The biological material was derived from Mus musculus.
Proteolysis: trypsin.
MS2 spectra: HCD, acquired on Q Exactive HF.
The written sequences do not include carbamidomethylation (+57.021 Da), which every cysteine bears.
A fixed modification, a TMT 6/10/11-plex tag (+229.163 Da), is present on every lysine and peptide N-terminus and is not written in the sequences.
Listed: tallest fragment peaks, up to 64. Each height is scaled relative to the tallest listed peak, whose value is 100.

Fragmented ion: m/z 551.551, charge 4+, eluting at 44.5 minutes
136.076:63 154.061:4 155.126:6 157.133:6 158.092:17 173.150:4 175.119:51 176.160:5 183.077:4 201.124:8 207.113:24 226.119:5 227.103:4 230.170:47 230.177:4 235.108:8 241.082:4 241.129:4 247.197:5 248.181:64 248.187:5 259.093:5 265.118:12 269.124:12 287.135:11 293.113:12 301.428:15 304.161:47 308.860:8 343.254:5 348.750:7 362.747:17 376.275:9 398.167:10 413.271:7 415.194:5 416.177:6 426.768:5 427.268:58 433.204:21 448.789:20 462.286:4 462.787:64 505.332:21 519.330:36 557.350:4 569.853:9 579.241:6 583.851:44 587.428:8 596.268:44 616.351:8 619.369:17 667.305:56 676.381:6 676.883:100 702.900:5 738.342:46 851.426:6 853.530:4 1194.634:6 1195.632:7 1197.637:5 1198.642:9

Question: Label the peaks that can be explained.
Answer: 175.119 = y1; 304.161 = y2; 433.204 = y3; 596.268 = y4; 667.305 = y5; 738.342 = y6; 851.426 = y7; 587.428 = b1; 362.747 = b2 2+; 853.530 = b3; 427.268 = b3 2+; 462.787 = b4 2+; 308.860 = b4 3+; 519.330 = b5 2+; 583.851 = b6 2+; 619.369 = b7 2+; 676.883 = b8 2+; 158.092 = y1-NH3; 287.135 = y2-NH3; 415.194 = y3-H2O; 416.177 = y3-NH3; 579.241 = y4-NH3; 207.113 = internal AY-CO; 235.108 = internal AY; 241.082 = internal EE-H2O; 259.093 = internal EE; 265.118 = internal YE-CO; 293.113 = internal YE; 136.076 = Y immonium; 230.170 = tag ion

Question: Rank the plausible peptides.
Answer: KHEAIEADIAAYEER
Probability: 0.99

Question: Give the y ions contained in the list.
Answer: y1, y2, y3, y4, y5, y6 and y7.

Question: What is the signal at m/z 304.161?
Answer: That peak, m/z 304.161, is y2: the last 2 residues (ER), charge 1+.

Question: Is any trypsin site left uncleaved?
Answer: 1 missed: after K1.

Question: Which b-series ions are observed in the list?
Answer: b1, b2, b3, b4, b5, b6, b7 and b8.